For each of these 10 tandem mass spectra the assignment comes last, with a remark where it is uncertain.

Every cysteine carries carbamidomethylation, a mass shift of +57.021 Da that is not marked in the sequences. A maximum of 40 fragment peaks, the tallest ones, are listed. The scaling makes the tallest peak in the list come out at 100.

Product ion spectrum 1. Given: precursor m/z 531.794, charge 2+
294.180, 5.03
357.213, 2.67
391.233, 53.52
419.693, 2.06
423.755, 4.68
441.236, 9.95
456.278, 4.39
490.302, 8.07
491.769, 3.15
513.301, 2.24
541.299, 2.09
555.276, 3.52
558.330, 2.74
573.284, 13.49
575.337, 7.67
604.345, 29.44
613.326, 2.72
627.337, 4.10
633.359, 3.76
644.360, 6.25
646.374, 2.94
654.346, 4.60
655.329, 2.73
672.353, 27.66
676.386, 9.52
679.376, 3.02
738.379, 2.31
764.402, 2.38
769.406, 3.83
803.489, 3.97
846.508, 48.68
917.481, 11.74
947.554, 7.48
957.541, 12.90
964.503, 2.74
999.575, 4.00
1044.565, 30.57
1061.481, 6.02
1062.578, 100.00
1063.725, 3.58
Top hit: no reliable match

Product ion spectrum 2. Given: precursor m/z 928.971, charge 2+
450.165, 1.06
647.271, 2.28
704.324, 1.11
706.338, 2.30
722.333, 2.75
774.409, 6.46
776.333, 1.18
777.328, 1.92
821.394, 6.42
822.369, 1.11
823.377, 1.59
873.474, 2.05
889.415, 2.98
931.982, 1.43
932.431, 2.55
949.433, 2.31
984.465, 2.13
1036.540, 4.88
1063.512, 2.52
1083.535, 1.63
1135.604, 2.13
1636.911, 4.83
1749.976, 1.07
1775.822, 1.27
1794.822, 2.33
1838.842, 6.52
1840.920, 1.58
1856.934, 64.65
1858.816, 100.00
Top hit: YGGETK(hib)VYVGNLGTGAGK (possible)
Interpreted peaks:
  704.324 b6-H2O+
  722.333 b6+
  774.409 y9+
  821.394 b7+
  873.474 y10+
  984.465 b8+
  1036.540 y11+
  1083.535 b9+
  1135.604 y12+
  1856.934 prec+

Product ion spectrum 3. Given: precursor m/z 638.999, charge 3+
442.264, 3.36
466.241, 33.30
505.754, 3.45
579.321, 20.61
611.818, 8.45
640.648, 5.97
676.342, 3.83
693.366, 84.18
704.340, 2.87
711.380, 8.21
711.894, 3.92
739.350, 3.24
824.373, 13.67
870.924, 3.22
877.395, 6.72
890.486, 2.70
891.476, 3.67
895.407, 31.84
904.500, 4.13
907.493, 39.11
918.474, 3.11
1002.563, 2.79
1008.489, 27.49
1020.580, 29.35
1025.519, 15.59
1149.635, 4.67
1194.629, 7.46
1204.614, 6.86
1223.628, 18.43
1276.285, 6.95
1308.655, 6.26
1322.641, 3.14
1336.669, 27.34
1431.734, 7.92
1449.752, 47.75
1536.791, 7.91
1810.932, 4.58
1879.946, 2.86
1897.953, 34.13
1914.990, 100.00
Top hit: EVHLGACGALK(hib)NISFGR (probable)
Calculated monoisotopic mass: 1913.9782 Da
Interpreted peaks:
  442.264 int. LK(hib)N
  466.241 y4+
  579.321 y5+
  611.818 b11++
  676.342 y6-NH3+
  693.366 y6+
  824.373 b8+
  870.924 b16++
  877.395 b9-H2O+
  890.486 y7-NH3+
  895.407 b9+
  907.493 y7+
  1002.563 y8-H2O+
  1008.489 b10+
  1020.580 y8+
  1204.614 b11-H2O+
  1308.655 y11+
  1336.669 b12+
  1431.734 b13-H2O+
  1449.752 b13+
  1536.791 b14+
  1914.990 prec+

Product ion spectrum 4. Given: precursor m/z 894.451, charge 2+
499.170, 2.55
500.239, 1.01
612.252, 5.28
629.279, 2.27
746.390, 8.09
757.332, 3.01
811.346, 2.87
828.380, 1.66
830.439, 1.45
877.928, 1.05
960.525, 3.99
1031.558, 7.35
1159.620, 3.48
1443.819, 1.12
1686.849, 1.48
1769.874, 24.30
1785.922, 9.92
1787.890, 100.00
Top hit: QEEELQAK(hib)DEELLK (possible)
Interpreted peaks:
  499.170 b4-NH3+
  500.239 int. EELQ
  612.252 b5-NH3+
  629.279 b5+
  746.390 y6+
  757.332 b6+
  811.346 b7-NH3+
  828.380 b7+
  960.525 y7+
  1031.558 y8+
  1159.620 y9+
  1787.890 prec+

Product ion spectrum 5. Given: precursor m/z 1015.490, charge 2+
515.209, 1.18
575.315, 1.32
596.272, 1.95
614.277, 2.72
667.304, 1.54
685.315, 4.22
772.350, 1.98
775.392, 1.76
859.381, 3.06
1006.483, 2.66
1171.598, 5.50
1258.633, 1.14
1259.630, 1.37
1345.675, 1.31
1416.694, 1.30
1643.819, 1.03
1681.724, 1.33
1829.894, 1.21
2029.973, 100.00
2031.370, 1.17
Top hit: EAGEQVASSPAEVAEK(hib)ADR (probable)
Calculated monoisotopic mass: 2028.9600 Da
Species: Mus musculus
Interpreted peaks:
  515.209 b5+
  575.315 y4+
  596.272 b6-H2O+
  614.277 b6+
  667.304 b7-H2O+
  685.315 b7+
  772.350 b8+
  775.392 y6+
  859.381 b9+
  1006.483 prec-H2O++
  1171.598 y10+
  1258.633 y11+
  1259.630 y11+ 13C
  1345.675 y12+
  1416.694 y13+
  1643.819 y15+
  1829.894 y17+
  2029.973 prec+

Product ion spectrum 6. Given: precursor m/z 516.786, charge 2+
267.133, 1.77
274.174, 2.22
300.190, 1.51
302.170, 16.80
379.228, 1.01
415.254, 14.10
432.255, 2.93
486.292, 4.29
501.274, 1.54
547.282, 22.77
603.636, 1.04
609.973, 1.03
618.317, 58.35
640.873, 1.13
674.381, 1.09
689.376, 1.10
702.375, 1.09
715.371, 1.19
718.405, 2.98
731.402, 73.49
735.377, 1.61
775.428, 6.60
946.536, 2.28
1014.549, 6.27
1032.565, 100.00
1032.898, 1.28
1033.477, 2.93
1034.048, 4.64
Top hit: SK(hib)IADGTVR (probable)
Calculated monoisotopic mass: 1031.5611 Da
Species: Mus musculus
Interpreted peaks:
  274.174 a2+
  302.170 b2+
  415.254 b3+
  432.255 y4+
  486.292 b4+
  547.282 y5+
  618.317 y6+
  731.402 y7+
  1032.565 prec+

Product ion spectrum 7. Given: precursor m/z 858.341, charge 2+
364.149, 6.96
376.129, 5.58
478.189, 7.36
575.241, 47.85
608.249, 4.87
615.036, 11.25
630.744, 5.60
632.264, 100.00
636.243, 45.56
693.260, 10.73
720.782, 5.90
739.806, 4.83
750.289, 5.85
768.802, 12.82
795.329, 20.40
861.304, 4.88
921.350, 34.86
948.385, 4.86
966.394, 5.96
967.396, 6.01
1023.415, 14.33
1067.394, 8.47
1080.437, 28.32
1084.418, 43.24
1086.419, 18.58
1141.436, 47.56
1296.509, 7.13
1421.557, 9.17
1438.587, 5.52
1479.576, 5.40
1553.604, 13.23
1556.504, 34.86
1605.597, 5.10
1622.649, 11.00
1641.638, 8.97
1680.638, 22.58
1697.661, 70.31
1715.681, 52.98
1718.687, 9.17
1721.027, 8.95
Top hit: NM(ox)GGPYGGGNYGPGGSGGSG (confident)
Calculated monoisotopic mass: 1714.6642 Da
Species: Mus musculus
Interpreted peaks:
  364.149 y5+
  376.129 b4+
  478.189 y7+
  575.241 y8+
  608.249 a6+
  632.264 y9+
  636.243 b6+
  693.260 b7+
  750.289 b8+
  795.329 y10+
  921.350 b10+
  948.385 y12-H2O+
  966.394 y12+
  967.396 y12+ 13C
  1023.415 y13+
  1067.394 b11-NH3+
  1080.437 y14+
  1084.418 b11+
  1141.436 b12+
  1421.557 b16-H2O+
  1479.576 b17-NH3+
  1553.604 b18+
  1622.649 b19-H2O+
  1715.681 prec+

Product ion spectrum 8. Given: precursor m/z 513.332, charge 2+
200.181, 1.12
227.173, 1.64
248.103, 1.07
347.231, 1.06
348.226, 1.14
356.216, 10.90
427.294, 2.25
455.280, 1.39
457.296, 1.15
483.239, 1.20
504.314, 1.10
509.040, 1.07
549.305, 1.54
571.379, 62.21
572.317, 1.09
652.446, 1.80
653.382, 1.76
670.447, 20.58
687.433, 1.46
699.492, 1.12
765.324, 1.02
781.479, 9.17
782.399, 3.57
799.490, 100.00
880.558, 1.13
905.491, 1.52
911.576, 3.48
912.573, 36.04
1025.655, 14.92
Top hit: ILEVPK(hib)LK (probable) or ILEVPKLK(hib) (unlikely)
Too few site-determining ions to place the modification firmly.
Calculated monoisotopic mass: 1024.6532 Da
Species: Mus musculus
Interpreted peaks (first sequence):
  227.173 b2+
  356.216 b3+
  455.280 b4+
  457.296 y3-NH3+
  571.379 y4+
  670.447 y5+
  781.479 y6-H2O+
  799.490 y6+
  912.573 y7+
  1025.655 prec+

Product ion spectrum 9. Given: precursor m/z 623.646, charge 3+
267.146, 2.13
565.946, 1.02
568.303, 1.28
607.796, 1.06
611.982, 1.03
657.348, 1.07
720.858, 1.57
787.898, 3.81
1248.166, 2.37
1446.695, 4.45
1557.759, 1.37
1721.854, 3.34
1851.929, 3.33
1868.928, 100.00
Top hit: FFKPHWDEK(hib)FHHK (possible)
Interpreted peaks:
  267.146 a2+
  568.303 y4+
  657.348 b5+
  787.898 y11++
  1446.695 y10+
  1557.759 y11-NH3+
  1721.854 y12+
  1868.928 prec+

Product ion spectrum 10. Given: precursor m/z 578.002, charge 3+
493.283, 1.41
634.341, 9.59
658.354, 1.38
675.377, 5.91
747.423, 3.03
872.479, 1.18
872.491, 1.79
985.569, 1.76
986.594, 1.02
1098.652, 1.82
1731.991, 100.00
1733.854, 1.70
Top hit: RETASLK(hib)LLPHQPR (possible)
Interpreted peaks:
  493.283 b8++
  634.341 y5+
  658.354 b6+
  747.423 y6+
  872.479 b7+
  985.569 b8+
  1098.652 b9+
  1731.991 prec+

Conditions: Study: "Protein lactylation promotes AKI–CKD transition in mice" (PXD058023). The specimen is from Mus musculus. Digested with trypsin. Which instrument? timsTOF Pro. Peaks come from MaxQuant's processed lists, in which most multiply charged fragments are given as 1+.